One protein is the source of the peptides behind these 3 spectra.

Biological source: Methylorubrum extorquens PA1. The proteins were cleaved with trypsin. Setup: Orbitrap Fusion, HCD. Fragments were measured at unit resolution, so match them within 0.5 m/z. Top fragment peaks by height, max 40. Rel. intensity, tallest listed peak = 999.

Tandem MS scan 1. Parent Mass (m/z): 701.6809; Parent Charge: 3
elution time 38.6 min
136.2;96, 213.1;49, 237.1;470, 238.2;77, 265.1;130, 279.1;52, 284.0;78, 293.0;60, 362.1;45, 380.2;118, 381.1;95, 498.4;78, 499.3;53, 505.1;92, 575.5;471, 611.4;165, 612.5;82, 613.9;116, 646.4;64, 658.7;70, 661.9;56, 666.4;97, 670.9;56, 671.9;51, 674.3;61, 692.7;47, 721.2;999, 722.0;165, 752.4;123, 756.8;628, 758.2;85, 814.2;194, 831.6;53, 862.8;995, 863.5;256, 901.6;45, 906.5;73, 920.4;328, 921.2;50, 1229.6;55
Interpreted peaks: immonium Y at 136.2, a2 at 237.1, b2 at 265.1, b3-H2O at 362.1, b3 at 380.2, y16 3+ at 575.5, y5 at 611.4, y5 isotope at 612.5, y17 3+ at 613.9, y13 2+ at 721.2, y14 2+ at 756.8, y15 2+ at 814.2, y16 2+ at 862.8, y7 at 863.5, y17 2+ at 920.4, y10 at 1229.6
Best hit: TYDPDAPGGRPLHDLPPER (99%)

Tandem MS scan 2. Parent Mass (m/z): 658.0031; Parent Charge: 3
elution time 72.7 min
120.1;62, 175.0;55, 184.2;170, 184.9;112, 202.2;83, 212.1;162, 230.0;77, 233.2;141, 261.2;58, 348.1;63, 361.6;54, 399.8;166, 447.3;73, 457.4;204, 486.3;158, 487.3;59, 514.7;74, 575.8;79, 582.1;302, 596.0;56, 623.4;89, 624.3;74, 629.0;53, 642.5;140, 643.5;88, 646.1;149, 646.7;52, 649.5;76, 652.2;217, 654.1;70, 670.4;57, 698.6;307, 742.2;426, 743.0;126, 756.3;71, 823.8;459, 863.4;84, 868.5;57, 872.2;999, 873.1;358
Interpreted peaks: immonium F at 120.1, y1 at 175.0, a2 at 202.2, b2-H2O at 212.1, b2 at 230.0, y7 2+ at 399.8, y8 2+ at 457.4, y9 2+ at 514.7, y15 3+ at 582.1, b11 2+ at 623.4, precursor-H2O 3+ at 652.2, y12 2+ at 698.6, y13 2+ at 742.2, y14 2+ at 823.8, y15 2+ at 872.2
Best hit: QTPYSGFYDDALLAVRR (99%)

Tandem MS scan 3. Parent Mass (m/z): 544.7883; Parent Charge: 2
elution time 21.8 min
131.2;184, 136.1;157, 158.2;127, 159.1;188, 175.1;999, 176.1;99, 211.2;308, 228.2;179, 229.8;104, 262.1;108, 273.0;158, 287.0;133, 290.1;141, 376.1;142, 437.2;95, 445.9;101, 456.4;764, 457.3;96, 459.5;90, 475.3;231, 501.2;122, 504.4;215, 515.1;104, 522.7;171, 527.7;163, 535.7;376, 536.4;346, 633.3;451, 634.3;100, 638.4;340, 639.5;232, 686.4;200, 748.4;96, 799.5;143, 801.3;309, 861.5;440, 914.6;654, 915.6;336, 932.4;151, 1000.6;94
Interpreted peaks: y1-NH3 at 158.2, y1 at 175.1, b2-NH3 at 211.2, b2 at 228.2, y2 at 290.1, b4 at 456.4, b4 isotope at 457.3, y4 at 504.4, precursor-H2O 2+ at 535.7, y5 at 633.3, y5 isotope at 634.3, b6 at 686.4, y6 at 748.4, b7 at 799.5, y7 at 861.5, b8 at 914.6, b8 isotope at 915.6, y8-NH3 at 1000.6
Best hit: ARLDETIDR (99%)

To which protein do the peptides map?
DUF3618 domain-containing protein (BK022_06145, A0A1S1PBI9).

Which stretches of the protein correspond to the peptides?
ARLDETIDR (17-25), QTPYSGFYDDALLAVRR (45-61), TYDPDAPGGRPLHDLPPER (108-126).

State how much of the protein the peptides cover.
35% of the protein: 45 of 128 residues.